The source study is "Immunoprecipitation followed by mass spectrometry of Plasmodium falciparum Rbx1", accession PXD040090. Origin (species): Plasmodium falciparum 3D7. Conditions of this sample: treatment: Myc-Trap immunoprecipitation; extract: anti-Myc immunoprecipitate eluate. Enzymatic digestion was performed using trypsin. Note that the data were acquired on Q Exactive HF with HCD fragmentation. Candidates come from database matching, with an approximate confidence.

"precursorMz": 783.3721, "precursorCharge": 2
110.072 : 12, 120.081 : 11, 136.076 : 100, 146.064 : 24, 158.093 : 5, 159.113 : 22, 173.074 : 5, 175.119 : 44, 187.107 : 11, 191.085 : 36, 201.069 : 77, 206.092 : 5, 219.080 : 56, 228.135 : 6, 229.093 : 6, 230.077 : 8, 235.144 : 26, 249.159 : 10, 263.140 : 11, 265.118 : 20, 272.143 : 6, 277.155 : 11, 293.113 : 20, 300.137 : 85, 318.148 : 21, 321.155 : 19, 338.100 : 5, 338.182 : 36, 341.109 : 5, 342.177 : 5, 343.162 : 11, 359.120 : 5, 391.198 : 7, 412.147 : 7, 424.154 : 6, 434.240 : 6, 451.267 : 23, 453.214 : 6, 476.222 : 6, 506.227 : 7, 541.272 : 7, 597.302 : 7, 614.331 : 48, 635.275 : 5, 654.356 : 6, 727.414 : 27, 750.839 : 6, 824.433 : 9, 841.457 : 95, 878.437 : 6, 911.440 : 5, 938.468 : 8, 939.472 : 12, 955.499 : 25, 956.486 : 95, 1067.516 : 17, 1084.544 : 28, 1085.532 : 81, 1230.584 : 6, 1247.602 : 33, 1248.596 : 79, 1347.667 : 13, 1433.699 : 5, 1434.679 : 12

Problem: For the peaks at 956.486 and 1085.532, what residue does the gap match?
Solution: The interval measures 129.046 and matches glutamate (E), residue mass 129.043.

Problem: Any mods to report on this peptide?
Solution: Yes. Modification(s): deamidation on N6.

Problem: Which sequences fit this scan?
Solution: MSVYEN[Deamidated]NIYIYR
Confidence: confident

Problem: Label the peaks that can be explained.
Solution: [(136.08, "immonium Y"), (158.09, "y(1)-NH3"), (159.11, "int(SV-CO)"), (175.12, "y(1)"), (187.11, "int(SV)"), (191.09, "a(2)"), (201.07, "b(2)-H2O"), (219.08, "b(2)"), (228.14, "int(NI)"), (230.08, "int(N[Deamidated]N)"), (235.14, "int(VY-CO)"), (249.16, "int(IY-CO)"), (263.14, "int(VY)"), (265.12, "int(YE-CO)"), (277.16, "int(IY)"), (293.11, "int(YE)"), (300.14, "b(3)-H2O"), (318.15, "b(3)"), (321.16, "y(2)-NH3"), (338.18, "y(2)"), (341.11, "int(EN[Deamidated]N-H2O)"), (343.16, "int(N[Deamidated]NI)"), (359.12, "int(EN[Deamidated]N)"), (391.20, "int(NIY)"), (434.24, "y(3)-NH3"), (451.27, "y(3)"), (506.23, "int(N[Deamidated]NIY)"), (597.30, "y(4)-NH3"), (614.33, "y(4)"), (727.41, "y(5)"), (824.43, "y(6)-NH3"), (841.46, "y(6)"), (956.49, "y(7)"), (1067.52, "y(8)-H2O"), (1085.53, "y(8)"), (1230.58, "y(9)-H2O"), (1248.60, "y(9)"), (1347.67, "y(10)"), (1434.68, "y(11)")]

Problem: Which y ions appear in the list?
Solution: y1, y2, y3, y4, y5, y6, y7, y8, y9, y10 and y11.

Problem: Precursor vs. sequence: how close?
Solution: Compared with the calculated m/z (783.3689), the error amounts to +4.1 ppm.